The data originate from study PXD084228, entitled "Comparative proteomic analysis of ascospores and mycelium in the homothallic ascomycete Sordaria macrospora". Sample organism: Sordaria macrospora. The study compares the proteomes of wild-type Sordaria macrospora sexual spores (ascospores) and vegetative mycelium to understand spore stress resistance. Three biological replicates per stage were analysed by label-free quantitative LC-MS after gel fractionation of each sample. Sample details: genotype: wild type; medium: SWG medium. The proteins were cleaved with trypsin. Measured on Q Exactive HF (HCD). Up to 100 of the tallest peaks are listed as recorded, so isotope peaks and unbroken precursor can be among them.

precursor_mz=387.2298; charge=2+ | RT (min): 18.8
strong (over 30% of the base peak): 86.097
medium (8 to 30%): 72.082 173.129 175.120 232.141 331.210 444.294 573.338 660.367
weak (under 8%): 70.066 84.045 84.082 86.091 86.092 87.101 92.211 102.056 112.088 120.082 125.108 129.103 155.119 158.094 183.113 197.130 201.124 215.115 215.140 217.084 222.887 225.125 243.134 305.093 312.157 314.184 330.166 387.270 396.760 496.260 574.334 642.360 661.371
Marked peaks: y1 +R at 175.120, y2 +G at 232.141, y3 +V at 331.210, y4 +L at 444.294, y5 +E at 573.338, y6 +S at 660.367, b2 +LS at 201.124, b3 +E at 330.166, y1-NH3 at 158.094, y2-NH3 at 215.115, y3-NH3 at 314.184, y6-H2O at 642.360, b2-H2O at 183.113, b3-H2O at 312.157, a2 at 173.129, internal EL-CO at 215.140, internal SE at 217.084, internal EL-H2O at 225.125, internal EL at 243.134, immonium V at 72.082, immonium E-H2O at 84.045, immonium L/I at 86.097, immonium E at 102.056, immonium R-NH3 at 112.088, immonium L/I 13C at 87.101, y6 13C at 661.371
Peptide matches:
  LSELVGR 0.99
Modifications: none
Chemical formula: C33H60N10O11
Error: +1.0 ppm
Bond coverage: 6 of 6
Organism: Sordaria macrospora
Measured neutral mass: 772.445 Da
Residues whose order the peaks leave open: none